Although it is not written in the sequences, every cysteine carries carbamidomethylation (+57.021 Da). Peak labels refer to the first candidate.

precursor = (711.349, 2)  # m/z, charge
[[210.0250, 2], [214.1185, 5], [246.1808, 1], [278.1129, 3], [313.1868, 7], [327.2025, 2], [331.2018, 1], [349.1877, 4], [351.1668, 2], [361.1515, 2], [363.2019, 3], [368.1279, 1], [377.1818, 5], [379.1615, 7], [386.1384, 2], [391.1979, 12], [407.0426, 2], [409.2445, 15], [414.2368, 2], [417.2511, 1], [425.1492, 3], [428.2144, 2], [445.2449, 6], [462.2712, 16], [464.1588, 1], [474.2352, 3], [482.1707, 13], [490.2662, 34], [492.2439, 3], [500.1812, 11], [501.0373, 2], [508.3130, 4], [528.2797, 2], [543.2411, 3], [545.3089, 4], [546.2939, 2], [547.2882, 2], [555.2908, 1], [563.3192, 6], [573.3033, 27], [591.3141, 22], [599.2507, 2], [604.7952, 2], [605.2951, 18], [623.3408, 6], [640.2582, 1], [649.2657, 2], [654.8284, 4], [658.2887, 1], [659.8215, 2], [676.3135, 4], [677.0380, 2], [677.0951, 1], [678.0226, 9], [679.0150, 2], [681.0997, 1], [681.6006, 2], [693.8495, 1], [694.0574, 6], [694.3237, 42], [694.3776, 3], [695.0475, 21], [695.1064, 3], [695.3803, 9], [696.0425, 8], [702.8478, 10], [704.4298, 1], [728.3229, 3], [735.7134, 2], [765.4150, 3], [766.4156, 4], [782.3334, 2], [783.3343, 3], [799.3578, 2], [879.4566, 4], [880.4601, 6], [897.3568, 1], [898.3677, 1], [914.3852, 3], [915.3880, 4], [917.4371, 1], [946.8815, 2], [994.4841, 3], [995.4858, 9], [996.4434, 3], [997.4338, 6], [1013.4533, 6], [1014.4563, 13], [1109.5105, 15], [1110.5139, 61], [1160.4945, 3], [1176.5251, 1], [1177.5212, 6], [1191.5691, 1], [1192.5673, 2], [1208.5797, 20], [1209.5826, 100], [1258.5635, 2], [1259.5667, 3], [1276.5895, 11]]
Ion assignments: y2 246.18, y3 409.24, y4 508.31, y5 623.34, y6 694.38, y7 765.42, y8 879.46, y9 994.48, y10 1109.51, y11 1208.58, y11++ 604.80, b2 214.12, b3 313.19, b4 428.21, b5 543.24, b7 728.32, b8 799.36, b9 914.39, b10 1013.45, b11 1176.53, b6-NH3 640.26, b8-NH3 782.33, b9-NH3 897.36, b12-NH3 1258.56
Peptide call: NVVDDNAADVYVK, 0.99
PTMs: none
Monoisotopic mass: 1420.6834 Da
Cleavages seen: 10 of 12
Protein: Cysteine synthase (cysK, P63870)
Position in protein: 23-35
Observed mass: 1420.683 Da

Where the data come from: Taxon: Staphylococcus aureus. Activity-based protein profiling was used to find active retaining glycosidases in methicillin-resistant Staphylococcus aureus as possible drug targets. Live USA300 JE2 cells were labelled with a cocktail of three biotinylated glycosidase probes or with DMSO vehicle, in three biological replicates, and the probe-bound proteins were enriched on streptavidin and identified by LC-MS/MS. Candidate enzymes were then tested by CRISPRi silencing for growth, biofilm formation and virulence. Experimental condition: strain: USA300 JE2; material: cells; medium: tryptic soy agar with 100 mM MgCl2; time: 24 h growth; extract: streptavidin enrichment of probe-labelled proteins. Cleaved with trypsin. Setup: LTQ Orbitrap, CID.